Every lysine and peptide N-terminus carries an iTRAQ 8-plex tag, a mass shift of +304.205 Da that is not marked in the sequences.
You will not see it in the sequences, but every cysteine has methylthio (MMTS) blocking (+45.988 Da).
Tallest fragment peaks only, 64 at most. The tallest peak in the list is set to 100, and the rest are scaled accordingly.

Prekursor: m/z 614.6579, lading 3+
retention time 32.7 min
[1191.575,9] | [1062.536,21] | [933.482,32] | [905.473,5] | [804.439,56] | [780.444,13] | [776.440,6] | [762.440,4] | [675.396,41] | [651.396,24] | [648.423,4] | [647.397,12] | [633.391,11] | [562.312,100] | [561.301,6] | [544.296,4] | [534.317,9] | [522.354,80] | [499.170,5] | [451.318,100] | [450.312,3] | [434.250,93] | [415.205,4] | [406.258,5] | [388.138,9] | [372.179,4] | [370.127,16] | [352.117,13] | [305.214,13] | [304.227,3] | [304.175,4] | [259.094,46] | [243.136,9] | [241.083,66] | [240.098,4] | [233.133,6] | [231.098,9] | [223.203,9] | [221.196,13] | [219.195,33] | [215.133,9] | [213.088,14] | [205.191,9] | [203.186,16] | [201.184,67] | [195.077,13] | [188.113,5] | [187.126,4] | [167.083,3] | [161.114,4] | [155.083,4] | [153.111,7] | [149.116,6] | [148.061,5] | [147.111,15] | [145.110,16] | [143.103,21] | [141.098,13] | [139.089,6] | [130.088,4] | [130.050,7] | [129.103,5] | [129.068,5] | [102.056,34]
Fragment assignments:
451.318 → y1
522.354 → y2
651.396 → y3
780.444 → y4
434.250 → b1
562.312 → b2
675.396 → b3
804.439 → b4
933.482 → b5
1062.536 → b6
1191.575 → b7
633.391 → y3-H2O
544.296 → b2-H2O
406.258 → a1
534.317 → a2
647.397 → a3
776.440 → a4
231.098 → internal-EE-CO
241.083 → internal-EE-H2O
243.136 → internal-LE
259.094 → internal-EE
372.179 → internal-LEE
102.056 → imm(E)
305.214 → intact tag
Sequences that fit:
- EQLEEEEEAK (confidence 99%)
Formula: C64[13C]14H128N18[15N]2O30
Monoisotopic mass: 1840.9516 Da
Error: +0.2 ppm
Bond coverage: 9 of 9
Species: Homo sapiens
Order not fixed by the main ion series: none

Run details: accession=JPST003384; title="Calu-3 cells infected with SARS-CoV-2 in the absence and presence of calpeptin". The origin of the sample is Homo sapiens. The sample: strain: Calu-3; material: cells. Digestion enzyme: trypsin. Tandem mass spectra were obtained on TripleTOF 5600.